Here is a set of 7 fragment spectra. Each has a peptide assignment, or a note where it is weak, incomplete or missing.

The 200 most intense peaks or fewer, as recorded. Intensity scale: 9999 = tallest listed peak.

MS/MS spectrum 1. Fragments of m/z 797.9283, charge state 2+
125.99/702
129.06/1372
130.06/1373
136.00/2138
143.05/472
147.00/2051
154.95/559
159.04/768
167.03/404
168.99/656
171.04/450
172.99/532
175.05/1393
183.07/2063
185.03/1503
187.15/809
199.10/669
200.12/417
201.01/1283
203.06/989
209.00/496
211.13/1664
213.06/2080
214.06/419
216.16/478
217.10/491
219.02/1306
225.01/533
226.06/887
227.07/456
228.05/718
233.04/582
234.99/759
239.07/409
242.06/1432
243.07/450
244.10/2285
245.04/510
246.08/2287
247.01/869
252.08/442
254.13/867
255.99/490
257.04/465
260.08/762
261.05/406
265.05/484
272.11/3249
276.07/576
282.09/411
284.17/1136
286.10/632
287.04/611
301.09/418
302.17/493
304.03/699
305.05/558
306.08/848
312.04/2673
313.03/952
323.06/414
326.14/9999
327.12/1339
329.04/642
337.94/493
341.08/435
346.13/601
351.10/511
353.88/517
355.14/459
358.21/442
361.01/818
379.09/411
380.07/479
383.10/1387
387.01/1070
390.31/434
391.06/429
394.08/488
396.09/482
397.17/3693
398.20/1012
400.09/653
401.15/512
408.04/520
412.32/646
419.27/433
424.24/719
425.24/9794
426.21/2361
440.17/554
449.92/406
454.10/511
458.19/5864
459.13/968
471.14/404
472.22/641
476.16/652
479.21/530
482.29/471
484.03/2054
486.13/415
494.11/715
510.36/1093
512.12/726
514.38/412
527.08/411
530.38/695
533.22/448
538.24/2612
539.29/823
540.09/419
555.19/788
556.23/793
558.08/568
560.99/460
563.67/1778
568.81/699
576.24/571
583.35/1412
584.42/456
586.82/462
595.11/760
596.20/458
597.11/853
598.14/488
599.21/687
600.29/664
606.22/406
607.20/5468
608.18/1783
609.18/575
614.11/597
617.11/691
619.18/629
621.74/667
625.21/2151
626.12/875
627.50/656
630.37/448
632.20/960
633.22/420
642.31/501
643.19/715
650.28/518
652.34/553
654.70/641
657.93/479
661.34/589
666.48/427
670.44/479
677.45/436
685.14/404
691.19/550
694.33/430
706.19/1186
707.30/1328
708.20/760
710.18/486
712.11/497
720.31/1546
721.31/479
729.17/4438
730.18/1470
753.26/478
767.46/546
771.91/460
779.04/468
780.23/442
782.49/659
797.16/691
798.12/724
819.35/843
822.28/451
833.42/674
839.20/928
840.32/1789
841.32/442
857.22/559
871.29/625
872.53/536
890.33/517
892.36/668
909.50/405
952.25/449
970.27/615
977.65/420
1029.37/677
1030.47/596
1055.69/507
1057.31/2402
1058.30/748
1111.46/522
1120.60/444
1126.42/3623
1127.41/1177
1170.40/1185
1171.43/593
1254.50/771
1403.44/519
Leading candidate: SSIT(+79.97)GVYRIILHR
Posterior probability: 60%
Runners-up: S(+79.97)SITGVYRIILHR (30%); SS(+79.97)ITGVYRIILHR (10%)
Protein match: Serine/threonine-protein kinase NIM1 (Nim1k, Q8BHI9)
Species: Mus musculus
Fragment annotation (first sequence): 425.24 (y3), 607.20 (b6-H2O), 1126.42 (y9), 312.04 (y2), 538.24 (y4), 1057.31 (b9), 426.21 (y3 isotope), 625.21 (b6), 136.00 (imm. Y), 147.00 (a2), 608.18 (b6-H2O isotope), 563.67 (y9²⁺), 175.05 (y1 or b2), 1170.40 (b10), 1127.41 (y9 isotope), 626.12 (b6 isotope), 539.29 (y4 isotope), 260.08 (a3), 1058.30 (b9 isotope), 1171.43 (b10 isotope), 527.08 (b6-H3PO4)

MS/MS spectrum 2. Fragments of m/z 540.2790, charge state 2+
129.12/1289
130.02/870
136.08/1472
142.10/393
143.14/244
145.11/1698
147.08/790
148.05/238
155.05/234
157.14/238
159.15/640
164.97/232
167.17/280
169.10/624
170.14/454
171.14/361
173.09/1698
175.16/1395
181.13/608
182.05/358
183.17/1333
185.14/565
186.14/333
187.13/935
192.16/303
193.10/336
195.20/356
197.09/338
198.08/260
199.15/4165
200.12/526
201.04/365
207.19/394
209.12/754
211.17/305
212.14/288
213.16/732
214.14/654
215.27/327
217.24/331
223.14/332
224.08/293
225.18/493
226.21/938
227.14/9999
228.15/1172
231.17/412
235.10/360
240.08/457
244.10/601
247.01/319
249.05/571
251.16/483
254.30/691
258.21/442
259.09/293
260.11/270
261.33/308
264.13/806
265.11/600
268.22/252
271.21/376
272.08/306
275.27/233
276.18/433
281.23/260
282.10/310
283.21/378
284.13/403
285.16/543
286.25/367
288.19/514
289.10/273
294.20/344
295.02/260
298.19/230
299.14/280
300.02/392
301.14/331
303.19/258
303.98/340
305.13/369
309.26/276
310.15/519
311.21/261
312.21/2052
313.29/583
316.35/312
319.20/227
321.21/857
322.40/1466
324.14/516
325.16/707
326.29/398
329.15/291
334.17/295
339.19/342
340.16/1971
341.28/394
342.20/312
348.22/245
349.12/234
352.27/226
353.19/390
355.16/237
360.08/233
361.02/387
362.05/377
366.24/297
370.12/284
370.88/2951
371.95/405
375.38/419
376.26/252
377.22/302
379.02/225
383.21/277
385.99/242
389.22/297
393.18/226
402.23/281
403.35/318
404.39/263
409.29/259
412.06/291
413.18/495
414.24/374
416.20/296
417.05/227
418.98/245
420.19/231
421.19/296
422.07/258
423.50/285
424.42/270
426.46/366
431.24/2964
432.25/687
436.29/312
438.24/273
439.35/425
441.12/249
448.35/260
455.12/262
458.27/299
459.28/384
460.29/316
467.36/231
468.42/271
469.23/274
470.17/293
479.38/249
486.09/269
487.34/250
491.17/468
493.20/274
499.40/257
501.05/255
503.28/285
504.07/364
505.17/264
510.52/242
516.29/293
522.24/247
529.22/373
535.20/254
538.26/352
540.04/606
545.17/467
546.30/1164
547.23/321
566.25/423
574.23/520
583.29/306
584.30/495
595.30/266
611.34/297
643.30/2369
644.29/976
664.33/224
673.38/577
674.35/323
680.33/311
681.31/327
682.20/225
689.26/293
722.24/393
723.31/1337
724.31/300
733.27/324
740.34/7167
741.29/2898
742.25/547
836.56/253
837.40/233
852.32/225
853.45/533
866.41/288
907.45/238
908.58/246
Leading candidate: IILPAETS(+79.97)R
Posterior probability: 90%
Runners-up: IILPAET(+79.97)SR (5%)
Modifications: phosphorylation on S8
Fragment annotation (first sequence): 227.14 (b2), 740.34 (y6), 199.15 (a2), 370.88 (y6²⁺), 741.29 (y6 isotope), 643.30 (y5), 312.21 (a3), 340.16 (b3), 322.40 (y5²⁺ or b3-H2O), 175.16 (y1), 723.31 (y6-NH3), 644.29 (y5 isotope), 853.45 (y7), 724.31 (y6-NH3 isotope)

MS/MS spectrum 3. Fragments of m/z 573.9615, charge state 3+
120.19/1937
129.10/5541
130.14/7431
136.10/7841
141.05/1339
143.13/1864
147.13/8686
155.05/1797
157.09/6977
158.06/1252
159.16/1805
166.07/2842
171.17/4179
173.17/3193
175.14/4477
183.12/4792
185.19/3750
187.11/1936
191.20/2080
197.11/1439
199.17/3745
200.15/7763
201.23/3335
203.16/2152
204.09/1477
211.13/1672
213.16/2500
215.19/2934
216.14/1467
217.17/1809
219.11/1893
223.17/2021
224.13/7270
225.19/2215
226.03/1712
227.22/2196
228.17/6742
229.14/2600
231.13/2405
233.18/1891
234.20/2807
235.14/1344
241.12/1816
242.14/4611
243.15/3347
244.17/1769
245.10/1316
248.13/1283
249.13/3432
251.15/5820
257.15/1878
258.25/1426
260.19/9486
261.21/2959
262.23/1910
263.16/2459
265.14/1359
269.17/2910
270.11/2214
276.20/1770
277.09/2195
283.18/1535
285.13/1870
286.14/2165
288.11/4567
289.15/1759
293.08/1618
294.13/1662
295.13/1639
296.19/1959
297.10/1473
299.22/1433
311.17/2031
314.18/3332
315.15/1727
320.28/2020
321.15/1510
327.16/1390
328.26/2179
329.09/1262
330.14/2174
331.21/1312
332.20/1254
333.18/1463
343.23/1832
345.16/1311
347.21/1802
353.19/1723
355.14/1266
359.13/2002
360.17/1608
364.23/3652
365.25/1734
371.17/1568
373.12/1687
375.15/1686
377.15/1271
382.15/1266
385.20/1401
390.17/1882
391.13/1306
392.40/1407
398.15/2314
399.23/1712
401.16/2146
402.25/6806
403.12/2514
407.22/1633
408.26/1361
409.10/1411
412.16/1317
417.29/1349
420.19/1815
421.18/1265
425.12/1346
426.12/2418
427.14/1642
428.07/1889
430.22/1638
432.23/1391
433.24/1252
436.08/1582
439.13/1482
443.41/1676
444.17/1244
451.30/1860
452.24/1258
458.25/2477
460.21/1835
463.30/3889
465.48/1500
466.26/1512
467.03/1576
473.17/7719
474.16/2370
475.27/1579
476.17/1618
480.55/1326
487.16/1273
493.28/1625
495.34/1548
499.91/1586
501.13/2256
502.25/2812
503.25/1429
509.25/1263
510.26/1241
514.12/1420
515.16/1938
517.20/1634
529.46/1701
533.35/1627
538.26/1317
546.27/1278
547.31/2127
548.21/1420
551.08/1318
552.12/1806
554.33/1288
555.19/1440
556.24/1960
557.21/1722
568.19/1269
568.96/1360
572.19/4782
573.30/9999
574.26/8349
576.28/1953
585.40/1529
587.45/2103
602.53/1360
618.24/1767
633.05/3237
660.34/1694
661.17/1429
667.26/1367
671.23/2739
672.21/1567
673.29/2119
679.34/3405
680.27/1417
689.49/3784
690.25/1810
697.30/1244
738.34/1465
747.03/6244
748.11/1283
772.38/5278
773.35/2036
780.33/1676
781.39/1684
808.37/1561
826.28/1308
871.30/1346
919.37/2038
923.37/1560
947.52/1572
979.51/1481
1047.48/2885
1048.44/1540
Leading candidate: no reliable match

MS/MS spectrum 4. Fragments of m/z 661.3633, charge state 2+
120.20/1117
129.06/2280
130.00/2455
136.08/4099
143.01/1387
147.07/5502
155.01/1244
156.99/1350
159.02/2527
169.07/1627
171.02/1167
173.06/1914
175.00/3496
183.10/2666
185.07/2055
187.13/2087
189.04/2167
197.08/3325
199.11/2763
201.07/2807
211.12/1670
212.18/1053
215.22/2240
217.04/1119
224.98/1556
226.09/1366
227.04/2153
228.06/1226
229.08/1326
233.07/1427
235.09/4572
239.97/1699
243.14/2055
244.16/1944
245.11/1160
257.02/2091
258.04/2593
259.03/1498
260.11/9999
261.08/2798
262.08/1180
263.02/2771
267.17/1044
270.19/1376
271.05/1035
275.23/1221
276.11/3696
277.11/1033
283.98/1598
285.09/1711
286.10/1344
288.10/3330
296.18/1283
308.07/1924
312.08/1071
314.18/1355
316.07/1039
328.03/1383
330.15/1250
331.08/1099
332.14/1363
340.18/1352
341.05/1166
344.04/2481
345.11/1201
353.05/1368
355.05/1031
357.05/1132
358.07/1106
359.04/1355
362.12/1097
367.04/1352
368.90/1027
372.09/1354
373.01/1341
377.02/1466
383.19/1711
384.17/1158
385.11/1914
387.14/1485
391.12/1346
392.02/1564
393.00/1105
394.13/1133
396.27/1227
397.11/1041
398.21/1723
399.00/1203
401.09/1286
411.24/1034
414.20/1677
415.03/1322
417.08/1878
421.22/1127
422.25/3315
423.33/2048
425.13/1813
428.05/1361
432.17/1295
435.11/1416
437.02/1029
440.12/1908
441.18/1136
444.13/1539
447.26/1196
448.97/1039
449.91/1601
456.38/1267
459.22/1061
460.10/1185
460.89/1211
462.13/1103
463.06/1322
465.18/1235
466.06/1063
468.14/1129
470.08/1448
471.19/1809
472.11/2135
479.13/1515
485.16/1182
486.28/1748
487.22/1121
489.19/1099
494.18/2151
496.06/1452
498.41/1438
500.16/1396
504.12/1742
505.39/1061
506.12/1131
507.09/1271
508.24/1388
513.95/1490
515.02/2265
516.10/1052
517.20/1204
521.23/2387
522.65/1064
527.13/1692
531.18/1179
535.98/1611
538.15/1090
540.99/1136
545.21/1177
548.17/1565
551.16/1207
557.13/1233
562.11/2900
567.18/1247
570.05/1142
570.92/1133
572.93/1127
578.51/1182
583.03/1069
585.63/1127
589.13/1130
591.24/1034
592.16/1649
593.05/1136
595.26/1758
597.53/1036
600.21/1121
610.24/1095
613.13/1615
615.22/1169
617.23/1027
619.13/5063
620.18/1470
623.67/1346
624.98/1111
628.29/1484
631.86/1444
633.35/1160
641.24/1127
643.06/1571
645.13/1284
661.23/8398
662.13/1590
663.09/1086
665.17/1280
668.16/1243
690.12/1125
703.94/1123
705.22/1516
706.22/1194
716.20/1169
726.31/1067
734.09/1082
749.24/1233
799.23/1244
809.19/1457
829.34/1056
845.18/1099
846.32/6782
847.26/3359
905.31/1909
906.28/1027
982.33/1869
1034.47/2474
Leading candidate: unassigned

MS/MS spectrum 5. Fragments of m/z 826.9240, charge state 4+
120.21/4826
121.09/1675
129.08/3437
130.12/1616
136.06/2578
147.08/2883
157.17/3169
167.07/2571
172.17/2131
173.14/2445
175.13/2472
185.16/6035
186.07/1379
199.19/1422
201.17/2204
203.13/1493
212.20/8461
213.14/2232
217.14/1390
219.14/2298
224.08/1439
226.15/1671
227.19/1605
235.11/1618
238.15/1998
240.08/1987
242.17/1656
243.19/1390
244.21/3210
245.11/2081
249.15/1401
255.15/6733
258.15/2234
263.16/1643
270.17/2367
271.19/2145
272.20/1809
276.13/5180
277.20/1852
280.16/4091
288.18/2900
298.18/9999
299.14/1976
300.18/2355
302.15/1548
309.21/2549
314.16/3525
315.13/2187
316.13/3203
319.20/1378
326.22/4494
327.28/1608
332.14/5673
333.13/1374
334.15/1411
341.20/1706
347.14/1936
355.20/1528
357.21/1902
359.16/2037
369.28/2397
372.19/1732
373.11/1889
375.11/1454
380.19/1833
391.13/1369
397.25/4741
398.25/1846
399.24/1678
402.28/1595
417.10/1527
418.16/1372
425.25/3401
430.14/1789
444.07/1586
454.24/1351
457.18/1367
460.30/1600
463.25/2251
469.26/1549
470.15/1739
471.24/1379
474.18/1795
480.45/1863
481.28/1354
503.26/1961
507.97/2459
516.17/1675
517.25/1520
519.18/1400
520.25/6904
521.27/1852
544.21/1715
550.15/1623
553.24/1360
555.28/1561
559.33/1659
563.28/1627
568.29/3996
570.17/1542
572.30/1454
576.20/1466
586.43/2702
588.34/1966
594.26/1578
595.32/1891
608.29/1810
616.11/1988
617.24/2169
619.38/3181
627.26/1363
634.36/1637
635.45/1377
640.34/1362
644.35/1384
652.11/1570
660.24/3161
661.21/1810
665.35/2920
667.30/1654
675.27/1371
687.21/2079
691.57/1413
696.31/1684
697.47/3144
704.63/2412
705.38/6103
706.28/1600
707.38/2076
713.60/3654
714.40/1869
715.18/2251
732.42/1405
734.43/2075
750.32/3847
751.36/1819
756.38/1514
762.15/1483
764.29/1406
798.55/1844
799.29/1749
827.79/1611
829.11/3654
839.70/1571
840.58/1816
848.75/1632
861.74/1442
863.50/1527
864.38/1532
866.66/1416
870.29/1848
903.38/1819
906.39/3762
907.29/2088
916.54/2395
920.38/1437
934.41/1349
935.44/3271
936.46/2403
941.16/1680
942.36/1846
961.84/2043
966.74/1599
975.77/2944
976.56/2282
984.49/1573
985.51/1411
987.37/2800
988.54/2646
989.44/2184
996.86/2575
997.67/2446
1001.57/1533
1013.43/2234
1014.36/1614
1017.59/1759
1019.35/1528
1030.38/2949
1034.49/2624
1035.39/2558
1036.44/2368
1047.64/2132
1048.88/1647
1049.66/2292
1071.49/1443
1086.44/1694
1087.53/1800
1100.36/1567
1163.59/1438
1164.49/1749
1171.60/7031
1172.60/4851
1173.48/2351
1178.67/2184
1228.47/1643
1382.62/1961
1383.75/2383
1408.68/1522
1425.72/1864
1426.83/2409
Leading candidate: no confident match

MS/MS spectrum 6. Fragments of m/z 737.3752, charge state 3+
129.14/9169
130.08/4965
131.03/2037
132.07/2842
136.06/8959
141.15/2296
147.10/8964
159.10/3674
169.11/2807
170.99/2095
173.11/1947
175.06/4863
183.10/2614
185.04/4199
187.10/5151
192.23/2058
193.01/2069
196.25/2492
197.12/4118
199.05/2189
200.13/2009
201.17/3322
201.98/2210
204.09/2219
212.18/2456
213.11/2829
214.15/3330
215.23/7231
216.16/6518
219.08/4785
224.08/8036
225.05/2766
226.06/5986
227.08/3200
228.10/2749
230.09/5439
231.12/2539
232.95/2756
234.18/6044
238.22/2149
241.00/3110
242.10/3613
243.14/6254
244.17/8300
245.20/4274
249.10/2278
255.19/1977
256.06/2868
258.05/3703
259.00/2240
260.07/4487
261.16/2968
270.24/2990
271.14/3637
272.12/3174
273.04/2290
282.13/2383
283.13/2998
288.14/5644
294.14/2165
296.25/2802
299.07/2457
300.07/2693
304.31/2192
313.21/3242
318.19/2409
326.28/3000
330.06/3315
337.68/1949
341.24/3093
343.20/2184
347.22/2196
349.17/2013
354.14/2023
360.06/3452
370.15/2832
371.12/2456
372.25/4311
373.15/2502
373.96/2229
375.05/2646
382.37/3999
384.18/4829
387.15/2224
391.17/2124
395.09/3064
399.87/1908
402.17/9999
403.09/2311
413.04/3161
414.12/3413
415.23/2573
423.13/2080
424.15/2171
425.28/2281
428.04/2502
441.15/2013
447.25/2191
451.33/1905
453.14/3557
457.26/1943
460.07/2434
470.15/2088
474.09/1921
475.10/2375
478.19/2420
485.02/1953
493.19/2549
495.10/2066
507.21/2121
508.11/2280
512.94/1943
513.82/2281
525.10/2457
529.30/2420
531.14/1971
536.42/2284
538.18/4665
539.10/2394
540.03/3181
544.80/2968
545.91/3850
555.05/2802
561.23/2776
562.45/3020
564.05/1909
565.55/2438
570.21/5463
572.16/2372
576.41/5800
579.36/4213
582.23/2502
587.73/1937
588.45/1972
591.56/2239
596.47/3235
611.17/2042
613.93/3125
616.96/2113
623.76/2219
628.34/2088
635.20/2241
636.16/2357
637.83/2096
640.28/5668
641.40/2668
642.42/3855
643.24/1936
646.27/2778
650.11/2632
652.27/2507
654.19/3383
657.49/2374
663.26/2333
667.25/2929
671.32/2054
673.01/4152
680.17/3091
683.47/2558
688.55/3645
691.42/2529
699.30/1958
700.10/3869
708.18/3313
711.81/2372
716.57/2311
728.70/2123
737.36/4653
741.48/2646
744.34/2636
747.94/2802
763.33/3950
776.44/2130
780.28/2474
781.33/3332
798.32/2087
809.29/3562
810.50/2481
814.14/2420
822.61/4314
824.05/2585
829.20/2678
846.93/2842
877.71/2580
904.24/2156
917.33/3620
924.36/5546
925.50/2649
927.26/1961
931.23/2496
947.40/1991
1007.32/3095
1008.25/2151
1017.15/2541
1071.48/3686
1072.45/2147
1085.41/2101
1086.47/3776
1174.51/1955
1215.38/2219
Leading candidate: unassigned

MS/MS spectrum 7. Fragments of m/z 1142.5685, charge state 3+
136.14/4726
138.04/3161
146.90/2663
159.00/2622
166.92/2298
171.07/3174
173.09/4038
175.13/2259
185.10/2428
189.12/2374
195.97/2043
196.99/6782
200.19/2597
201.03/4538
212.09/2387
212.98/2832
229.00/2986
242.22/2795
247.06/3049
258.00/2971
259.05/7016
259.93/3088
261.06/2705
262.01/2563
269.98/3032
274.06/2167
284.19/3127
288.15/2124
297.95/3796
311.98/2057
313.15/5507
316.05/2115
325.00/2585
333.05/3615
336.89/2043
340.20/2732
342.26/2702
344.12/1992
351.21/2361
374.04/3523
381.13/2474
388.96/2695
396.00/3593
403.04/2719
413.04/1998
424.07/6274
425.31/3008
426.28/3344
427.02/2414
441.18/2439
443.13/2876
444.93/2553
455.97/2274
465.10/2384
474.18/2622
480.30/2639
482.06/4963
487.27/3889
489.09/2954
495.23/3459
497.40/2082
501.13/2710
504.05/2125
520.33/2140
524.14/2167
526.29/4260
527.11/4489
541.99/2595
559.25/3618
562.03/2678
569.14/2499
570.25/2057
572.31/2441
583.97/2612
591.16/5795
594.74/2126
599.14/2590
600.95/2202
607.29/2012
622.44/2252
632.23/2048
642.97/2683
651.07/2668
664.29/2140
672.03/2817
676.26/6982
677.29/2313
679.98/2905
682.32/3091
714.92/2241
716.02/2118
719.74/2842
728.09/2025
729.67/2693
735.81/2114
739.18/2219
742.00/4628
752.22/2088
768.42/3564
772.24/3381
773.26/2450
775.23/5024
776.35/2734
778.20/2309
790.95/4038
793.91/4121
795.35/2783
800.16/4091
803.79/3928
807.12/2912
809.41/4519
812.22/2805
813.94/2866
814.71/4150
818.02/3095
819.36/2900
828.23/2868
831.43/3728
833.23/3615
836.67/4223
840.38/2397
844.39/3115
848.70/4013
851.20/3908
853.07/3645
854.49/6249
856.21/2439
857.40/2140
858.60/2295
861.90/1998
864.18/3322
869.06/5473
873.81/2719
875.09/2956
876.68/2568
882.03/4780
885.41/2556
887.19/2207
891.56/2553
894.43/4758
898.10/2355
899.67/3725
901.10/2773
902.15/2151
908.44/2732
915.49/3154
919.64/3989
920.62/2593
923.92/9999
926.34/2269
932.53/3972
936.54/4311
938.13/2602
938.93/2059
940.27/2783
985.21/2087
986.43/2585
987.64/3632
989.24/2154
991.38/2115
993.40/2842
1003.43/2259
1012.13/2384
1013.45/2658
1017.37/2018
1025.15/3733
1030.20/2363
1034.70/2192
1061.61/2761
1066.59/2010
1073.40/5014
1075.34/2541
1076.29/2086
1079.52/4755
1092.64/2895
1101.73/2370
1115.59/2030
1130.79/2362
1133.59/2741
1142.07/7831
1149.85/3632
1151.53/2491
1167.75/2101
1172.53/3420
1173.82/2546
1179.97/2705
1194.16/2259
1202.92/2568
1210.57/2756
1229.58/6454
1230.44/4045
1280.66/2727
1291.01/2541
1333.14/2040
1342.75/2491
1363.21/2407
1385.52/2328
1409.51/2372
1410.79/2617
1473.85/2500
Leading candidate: none found

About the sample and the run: The sample is from Mus musculus. Instrument = Orbitrap Fusion Lumos. Fragments were measured at unit resolution, so match them within 0.5 m/z.